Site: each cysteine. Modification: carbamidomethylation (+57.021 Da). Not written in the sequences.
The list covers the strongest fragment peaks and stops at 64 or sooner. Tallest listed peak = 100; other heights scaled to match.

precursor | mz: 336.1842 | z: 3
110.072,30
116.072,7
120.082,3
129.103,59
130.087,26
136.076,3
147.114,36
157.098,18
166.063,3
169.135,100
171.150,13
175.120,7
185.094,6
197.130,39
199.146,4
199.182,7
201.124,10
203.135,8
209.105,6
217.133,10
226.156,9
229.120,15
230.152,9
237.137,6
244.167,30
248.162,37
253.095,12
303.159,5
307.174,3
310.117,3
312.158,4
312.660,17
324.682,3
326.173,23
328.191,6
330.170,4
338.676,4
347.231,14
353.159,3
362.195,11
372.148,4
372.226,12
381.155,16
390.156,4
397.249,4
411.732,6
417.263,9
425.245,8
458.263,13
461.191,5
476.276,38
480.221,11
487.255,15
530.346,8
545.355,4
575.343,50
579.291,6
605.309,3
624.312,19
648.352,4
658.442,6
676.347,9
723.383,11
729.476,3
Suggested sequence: SPVVHDGAPK
Probability correct: 99%
Close rivals: -
Modifications: none | Chemical formula: C44H71N13O14 | Precursor error: +6.4 ppm | Intensity explained: 37% | Source protein: Peroxisomal multifunctional enzyme type 2 (101745499, A0A8R2AN00) | Neutral mass: 1005.531 Da | Stretches of unproven order: G7-A8
Peak annotations: 110.072 [Imm-H], 129.103 [y1-H2O], 130.087 [y1-NH3], 147.114 [y1], 157.098 [a2], 185.094 [b2], 226.156 [y2-H2O], 244.167 [y2], 307.174 [y9+++], 310.117 [internal-HDG], 312.660 [y6++], 362.195 [y7++], 372.226 [y4], 381.155 [internal-HDGA], 411.732 [y8++], 487.255 [y5], 605.309 [internal-PVVHDG], 624.312 [y6], 723.383 [y7]

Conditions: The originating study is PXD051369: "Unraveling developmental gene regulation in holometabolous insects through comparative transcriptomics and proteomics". Biological source: Bombyx mori. The proteins underwent trypsin digestion. For these measurements the instrument was Orbitrap Exploris 480 and fragmentation was done by HCD.